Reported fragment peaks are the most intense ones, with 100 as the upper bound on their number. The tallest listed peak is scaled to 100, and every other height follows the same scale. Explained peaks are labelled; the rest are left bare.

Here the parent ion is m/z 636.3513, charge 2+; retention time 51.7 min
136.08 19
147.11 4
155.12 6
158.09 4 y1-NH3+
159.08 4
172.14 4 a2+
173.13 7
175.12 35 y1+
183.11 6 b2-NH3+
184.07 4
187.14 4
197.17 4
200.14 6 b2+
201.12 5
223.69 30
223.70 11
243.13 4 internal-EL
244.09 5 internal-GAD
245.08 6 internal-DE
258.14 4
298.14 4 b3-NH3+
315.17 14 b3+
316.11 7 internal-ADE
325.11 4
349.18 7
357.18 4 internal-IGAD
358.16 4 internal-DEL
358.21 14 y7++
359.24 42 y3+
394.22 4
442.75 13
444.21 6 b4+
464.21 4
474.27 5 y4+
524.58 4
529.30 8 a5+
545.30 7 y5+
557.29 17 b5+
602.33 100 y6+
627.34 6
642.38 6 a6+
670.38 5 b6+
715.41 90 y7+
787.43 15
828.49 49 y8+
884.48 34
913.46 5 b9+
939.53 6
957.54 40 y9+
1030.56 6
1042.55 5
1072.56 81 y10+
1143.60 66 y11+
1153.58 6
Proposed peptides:
1) KADELIGADIAR - high
Modifications: none
Formula: C54H94N16O19
Calculated monoisotopic mass: 1270.6881 Da
Matched intensity: 75%
Bonds covered: 10 of 11
Protein: Thioredoxin H-type (KK1_027966, A0A151S627)
Location: 158-169
Species: Cajanus cajan
Residues whose order the peaks leave open: I10-A11

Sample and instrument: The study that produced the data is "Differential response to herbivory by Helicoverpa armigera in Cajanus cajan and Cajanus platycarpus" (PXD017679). Sample species: Cajanus cajan. The sample: material: leaf. Protease used: trypsin. Run on Q Exactive HF.